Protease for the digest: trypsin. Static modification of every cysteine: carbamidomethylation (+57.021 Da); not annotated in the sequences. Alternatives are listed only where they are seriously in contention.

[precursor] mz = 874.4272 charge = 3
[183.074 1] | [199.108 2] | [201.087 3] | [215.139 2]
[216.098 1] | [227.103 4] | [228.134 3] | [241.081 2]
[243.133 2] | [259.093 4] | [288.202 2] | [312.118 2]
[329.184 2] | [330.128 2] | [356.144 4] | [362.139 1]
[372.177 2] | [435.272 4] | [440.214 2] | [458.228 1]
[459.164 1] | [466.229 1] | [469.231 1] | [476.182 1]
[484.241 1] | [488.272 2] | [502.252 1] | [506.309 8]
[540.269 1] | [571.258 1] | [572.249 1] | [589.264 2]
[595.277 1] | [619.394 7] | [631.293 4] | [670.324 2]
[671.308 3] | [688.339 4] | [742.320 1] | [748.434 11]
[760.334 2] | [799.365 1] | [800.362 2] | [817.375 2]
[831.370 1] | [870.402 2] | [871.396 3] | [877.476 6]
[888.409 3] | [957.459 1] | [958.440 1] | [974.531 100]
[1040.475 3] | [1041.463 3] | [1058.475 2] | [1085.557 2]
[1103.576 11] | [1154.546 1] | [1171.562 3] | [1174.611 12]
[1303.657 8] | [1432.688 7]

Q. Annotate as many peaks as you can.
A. 288.202 y2 +IR, 435.272 y3 +F, 506.309 y4 +A, 619.394 y5 +I, 748.434 y6 +E, 877.476 y7 +E, 974.531 y8 +P, 1103.576 y9 +E, 1174.611 y10 +A, 1303.657 y11 +E, 1432.688 y12 +E, 228.134 b2 +LN, 329.184 b3 +T, 458.228 b4 +E, 589.264 b5 +M, 688.339 b6 +V, 817.375 b7 +E, 888.409 b8 +A, 1085.557 y9-H2O, 440.214 b4-H2O, 571.258 b5-H2O, 670.324 b6-H2O, 671.308 b6-NH3, 799.365 b7-H2O, 870.402 b8-H2O, 871.396 b8-NH3, 1058.475 b10-H2O, 1171.562 b11-H2O, 199.108 internal-EP-CO, 201.087 internal-EA, 215.139 internal-TL, 216.098 internal-NT, 227.103 internal-EP, 241.081 internal-EE-H2O, 243.133 internal-LE, 259.093 internal-EE, 312.118 internal-EEA-H2O, 330.128 internal-EEA, 356.144 internal-EPE, 362.139 internal-TEM, 372.177 internal-LEE, 469.231 internal-PEEI, 476.182 internal-NTEM, 540.269 internal-PEEIA

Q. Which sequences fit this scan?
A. LNTEMVEASTLEEAEPEEIAFIR
Reliability: very strong

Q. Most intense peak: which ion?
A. For m/z 974.531, the assignment is y8: the last 8 residues (PEEIAFIR), charge 1+.

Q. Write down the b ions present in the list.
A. b2, b3, b4, b5, b6, b7 and b8.

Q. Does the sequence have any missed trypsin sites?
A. No.